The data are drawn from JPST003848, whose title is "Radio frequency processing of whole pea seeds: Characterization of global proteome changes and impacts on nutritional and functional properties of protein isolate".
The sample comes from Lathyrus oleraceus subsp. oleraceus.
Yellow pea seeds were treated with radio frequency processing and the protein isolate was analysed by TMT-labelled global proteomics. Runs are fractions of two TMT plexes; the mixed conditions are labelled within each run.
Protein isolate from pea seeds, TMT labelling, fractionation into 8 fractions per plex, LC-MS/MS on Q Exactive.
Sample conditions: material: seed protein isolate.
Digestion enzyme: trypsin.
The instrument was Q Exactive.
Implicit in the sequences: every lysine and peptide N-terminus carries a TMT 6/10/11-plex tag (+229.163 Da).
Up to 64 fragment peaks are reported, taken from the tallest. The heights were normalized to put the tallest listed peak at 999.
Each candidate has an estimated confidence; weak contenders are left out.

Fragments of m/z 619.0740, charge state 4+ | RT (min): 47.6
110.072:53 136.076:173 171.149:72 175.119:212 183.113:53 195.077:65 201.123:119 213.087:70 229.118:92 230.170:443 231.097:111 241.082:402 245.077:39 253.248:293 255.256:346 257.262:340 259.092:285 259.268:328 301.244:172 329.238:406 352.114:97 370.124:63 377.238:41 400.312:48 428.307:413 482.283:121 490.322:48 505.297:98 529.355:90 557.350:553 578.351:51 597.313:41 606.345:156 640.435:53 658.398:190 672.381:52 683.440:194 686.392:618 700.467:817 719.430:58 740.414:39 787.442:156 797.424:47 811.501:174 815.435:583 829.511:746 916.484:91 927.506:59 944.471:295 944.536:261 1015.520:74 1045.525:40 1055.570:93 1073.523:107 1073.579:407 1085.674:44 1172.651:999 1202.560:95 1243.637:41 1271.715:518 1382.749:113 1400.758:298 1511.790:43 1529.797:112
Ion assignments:
m/z 1172.651: y8
m/z 700.467: y4
m/z 829.511: y5
m/z 686.392: b4
m/z 815.435: b5
m/z 557.350: b3
m/z 1271.715: y9
m/z 230.170: tag ion
m/z 428.307: b2
m/z 1073.579: y7
m/z 329.238: b1
m/z 241.082: int(EE-18)
m/z 1400.758: y10
m/z 944.471: b6
m/z 259.092: int(EE)
m/z 944.536: y6
m/z 683.440: y4-17
m/z 658.398: a4
m/z 811.501: y5-18
m/z 301.244: a1
m/z 787.442: a5
m/z 201.123: int(VE-28)
m/z 1382.749: y10-18
m/z 1529.797: y11
m/z 231.097: int(EE-28)
m/z 1073.523: b7
m/z 1202.560: b8
m/z 1055.570: y7-18
m/z 229.118: int(VE)
m/z 916.484: a6
m/z 529.355: a3
m/z 927.506: y6-17
m/z 400.312: a2
m/z 797.424: b5-18
m/z 1511.790: y11-18
m/z 1045.525: a7
m/z 245.077: int(ED)
Peptide: VVEEEEEEVVEDEPGKR[Methyl]
Conf.: long shot, 20%
Other candidates: VVEEEEEEVVEDE[Methyl]PGKR (long shot, 10%); another sequence or form (likely, 70%)
The fragments leave the site open.